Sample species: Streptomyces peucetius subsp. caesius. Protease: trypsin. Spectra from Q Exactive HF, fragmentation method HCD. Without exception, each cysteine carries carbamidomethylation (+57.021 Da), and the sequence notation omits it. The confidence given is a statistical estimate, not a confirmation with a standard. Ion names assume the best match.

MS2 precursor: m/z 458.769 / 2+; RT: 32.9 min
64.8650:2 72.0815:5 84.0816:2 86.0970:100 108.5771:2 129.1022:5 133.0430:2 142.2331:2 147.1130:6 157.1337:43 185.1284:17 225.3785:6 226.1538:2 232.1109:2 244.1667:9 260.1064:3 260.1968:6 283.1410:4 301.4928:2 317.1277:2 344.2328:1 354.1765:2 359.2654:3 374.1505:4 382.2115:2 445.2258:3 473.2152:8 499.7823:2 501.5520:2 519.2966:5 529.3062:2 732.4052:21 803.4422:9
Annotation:
imm(V)	72.0815
imm(K-NH3)	84.0816
imm(L/I)	86.0970
y1-H2O	129.1022
imm(C(cam))	133.0430
y1	147.1130
a2	157.1337
b2	185.1284
VC-CO internal	232.1109
VC internal	260.1064
y2	260.1968
GVC internal	317.1277
y3	359.2654
GGVC internal	374.1505
y4	519.2966
y7	732.4052
y8	803.4422
Likeliest peptide: LAGGVCVIK
Est. probability: 0.99
Calculated monoisotopic mass: 915.5212 Da
Bonds covered: 6 of 8
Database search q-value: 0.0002
Observed mass: 915.523 Da
Stretches of unproven order: G3-V5